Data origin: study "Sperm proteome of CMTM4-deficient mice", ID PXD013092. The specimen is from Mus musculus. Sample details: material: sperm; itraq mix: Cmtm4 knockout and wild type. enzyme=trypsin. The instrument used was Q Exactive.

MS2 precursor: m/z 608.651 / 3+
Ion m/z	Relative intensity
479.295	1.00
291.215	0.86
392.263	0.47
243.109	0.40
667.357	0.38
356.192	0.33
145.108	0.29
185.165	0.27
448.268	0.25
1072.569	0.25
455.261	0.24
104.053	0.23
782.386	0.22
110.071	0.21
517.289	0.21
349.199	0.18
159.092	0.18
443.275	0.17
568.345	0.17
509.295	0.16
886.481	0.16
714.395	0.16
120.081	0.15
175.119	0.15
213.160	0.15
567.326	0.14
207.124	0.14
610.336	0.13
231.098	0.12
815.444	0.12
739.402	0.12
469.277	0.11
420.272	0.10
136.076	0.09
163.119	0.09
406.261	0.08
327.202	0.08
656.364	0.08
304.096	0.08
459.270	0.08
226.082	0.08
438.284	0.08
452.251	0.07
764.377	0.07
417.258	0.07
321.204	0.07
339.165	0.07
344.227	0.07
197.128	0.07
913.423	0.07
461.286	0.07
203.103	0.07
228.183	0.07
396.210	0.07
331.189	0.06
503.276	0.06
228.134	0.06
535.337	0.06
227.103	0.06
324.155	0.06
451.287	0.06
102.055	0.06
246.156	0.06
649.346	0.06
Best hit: VINQILTEMDGMSTK(itraq4) - high, 99%
Modified residues: an iTRAQ 4-plex tag on K15 | Explained intensity: 58% | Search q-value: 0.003 | From protein: Transitional endoplasmic reticulum ATPase (Vcp, Q01853) | Location: 600-614 | Neutral mass: 1822.931 Da | Order not shown by the fragments: V1-I2, L6-E8
Matched peaks:
ion	m/z
E immonium	102.06
M immonium	104.05
tag ion	145.11
a2	185.17
TE-CO internal	203.10
b2	213.16
IN internal	228.13
TE internal	231.10
NQ internal	243.11
y1	291.22
MDG internal	304.10
b3	327.20
INQ internal	356.19
y2	392.26
b4	455.26
y3-H2O	461.29
INQI internal	469.28
y3	479.30
b5	568.35
y4	610.34
y5-H2O	649.35
y5	667.36
y6-H2O	764.38
y6	782.39
y7	913.42